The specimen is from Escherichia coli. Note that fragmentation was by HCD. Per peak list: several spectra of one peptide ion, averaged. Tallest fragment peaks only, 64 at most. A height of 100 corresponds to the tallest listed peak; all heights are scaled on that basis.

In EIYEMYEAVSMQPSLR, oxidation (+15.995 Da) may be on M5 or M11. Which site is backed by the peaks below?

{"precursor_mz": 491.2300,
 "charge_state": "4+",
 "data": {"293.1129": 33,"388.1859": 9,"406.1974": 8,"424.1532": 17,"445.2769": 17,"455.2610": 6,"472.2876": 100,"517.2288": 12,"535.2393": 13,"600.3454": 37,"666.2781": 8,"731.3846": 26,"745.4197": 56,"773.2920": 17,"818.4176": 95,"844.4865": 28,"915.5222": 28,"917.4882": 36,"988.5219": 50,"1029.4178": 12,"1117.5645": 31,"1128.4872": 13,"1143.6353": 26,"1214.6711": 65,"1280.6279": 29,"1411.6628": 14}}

M5 fits y7 at 818.4176, y8 at 917.4882 and y9 at 988.5219; the alternative, M11, fails to. So it is M5: EIYEM(ox)YEAVSMQPSLR.

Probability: 0.95
Assigned peaks:
- 472.2876: y4
- 600.3454: y5
- 731.3846: y6
- 818.4176: y7
- 917.4882: y8
- 988.5219: y9
- 1117.5645: y10
- 1280.6279: y11
- 406.1974: b3
- 535.2393: b4
- 455.2610: y4-NH3
- 388.1859: b3-H2O
- 517.2288: b4-H2O
- 293.1129: int YE